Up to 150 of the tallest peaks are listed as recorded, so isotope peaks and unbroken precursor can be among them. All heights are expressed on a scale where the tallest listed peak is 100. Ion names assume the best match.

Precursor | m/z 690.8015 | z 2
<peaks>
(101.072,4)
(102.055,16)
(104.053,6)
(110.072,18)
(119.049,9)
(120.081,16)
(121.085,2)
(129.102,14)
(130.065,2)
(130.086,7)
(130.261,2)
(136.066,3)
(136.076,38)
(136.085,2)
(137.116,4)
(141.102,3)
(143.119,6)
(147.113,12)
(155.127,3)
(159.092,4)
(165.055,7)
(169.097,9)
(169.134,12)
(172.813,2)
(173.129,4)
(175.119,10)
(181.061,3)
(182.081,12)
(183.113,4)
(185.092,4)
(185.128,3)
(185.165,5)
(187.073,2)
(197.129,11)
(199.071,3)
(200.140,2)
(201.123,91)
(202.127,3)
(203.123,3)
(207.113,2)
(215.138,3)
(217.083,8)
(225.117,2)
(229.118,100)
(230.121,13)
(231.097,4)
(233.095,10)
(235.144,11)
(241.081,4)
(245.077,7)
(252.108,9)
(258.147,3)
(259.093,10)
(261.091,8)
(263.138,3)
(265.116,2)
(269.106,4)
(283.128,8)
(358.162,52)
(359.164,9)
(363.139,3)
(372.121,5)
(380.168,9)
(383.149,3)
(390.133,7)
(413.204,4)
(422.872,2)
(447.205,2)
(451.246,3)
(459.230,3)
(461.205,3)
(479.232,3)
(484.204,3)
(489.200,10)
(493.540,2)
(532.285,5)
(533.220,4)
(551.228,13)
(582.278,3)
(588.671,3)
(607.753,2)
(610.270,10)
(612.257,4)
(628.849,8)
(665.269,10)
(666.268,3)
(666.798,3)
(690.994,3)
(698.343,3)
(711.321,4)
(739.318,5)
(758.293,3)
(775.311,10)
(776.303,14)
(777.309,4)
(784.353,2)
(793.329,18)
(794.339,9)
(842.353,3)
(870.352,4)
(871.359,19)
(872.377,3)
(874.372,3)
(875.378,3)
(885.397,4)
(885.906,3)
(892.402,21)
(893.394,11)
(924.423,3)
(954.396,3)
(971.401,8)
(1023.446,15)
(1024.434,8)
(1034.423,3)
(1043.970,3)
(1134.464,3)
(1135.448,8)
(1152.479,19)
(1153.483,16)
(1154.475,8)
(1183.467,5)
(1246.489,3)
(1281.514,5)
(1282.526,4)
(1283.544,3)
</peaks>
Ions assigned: y1 +Y = 182.081; y2 +T = 283.128; y4 +HM = 551.228; y5 +N = 665.269; y6 +Q = 793.329; y7 +V = 892.402; y8 +M = 1023.446; y9 +E = 1152.479; y10 +E = 1281.514; b2 +VE = 229.118; b3 +E = 358.162; b4 +M = 489.200; y2-H2O = 265.116; y4-H2O = 533.220; y6-H2O = 775.311; y6-NH3 = 776.303; y7-H2O = 874.372; y9-H2O = 1134.464; y9-NH3 = 1135.448; a2 = 201.123; a4 = 461.205; EE-CO internal = 231.097; MT internal = 233.095; EE-H2O internal = 241.081; NH internal = 252.108; EE internal = 259.093; EM internal = 261.091; HM internal = 269.106; EEM-H2O internal = 372.121; QNH internal = 380.168; NHM internal = 383.149; EEM internal = 390.133; immonium Q = 101.072; immonium E = 102.055; immonium M = 104.053; immonium H = 110.072; immonium Y = 136.076; a2 isotope = 202.127; b2 isotope = 230.121; b3 isotope = 359.164; y5 isotope = 666.268; y6-NH3 isotope = 777.309; y6 isotope = 794.339; y7-H2O isotope = 875.378; y9 isotope = 1153.483; y10 isotope = 1282.526
Candidates:
1. VEEMVQNHMTY (prob. 0.99)
PTMs: none | Calculated monoisotopic mass: 1379.5850 Da | Precursor mass error: +2.5 ppm | Explained intensity: 62% | Bond coverage: 9 of 10 | Protein: Ceramide transfer protein (CERT1, Q9Y5P4) | Residues: 397-407

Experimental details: Sample species: Homo sapiens. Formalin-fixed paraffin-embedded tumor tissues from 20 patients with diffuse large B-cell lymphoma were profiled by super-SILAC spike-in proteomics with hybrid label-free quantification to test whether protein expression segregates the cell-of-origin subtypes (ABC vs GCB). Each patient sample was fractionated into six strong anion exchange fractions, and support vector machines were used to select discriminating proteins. Conditions of this sample: material: formalin-fixed paraffin-embedded tumor tissue; clinical group: diffuse large B-cell lymphoma; mixed: patient tumor and super-SILAC cell line standard; extract: tryptic peptides, strong anion exchange fractionation. Fragmentation used: HCD.